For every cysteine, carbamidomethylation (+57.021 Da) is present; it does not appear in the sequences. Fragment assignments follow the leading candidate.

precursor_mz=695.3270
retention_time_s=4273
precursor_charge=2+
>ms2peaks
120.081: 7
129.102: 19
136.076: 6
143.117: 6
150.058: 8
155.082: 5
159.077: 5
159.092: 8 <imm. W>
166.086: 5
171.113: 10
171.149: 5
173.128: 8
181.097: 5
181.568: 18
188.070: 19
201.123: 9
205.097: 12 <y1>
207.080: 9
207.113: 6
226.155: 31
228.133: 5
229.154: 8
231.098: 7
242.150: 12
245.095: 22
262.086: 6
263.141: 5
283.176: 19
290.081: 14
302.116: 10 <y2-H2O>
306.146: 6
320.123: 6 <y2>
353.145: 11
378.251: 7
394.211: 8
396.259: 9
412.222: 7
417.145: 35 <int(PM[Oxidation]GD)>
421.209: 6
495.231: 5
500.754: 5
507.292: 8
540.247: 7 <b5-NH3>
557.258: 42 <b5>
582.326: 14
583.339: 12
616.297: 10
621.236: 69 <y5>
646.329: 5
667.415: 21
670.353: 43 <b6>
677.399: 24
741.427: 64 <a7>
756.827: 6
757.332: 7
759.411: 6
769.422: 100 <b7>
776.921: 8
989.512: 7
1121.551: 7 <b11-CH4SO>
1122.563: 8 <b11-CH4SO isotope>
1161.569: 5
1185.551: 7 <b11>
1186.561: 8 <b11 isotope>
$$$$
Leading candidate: RTSPDLVPM[Oxidation]GDW
P(correct): 0.90
Elemental formula: C60H92N16O20S
Calculated mass: 1388.6395 Da
Precursor mass error: -0.0 ppm
Share of listed intensity explained: 47%
Bonds covered: 5 of 11
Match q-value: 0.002
Source protein: AP-2 complex subunit alpha-2 (AP2A2, O94973)
Protein positions: 177-188
Precursor neutral mass: 1388.639 Da
Residues the ladder does not order: R1-D5, P8-G10

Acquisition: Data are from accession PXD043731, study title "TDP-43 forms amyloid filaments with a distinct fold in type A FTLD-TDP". Species of origin: Homo sapiens. enzyme=chymotrypsin. Acquisition: HCD on Orbitrap Eclipse.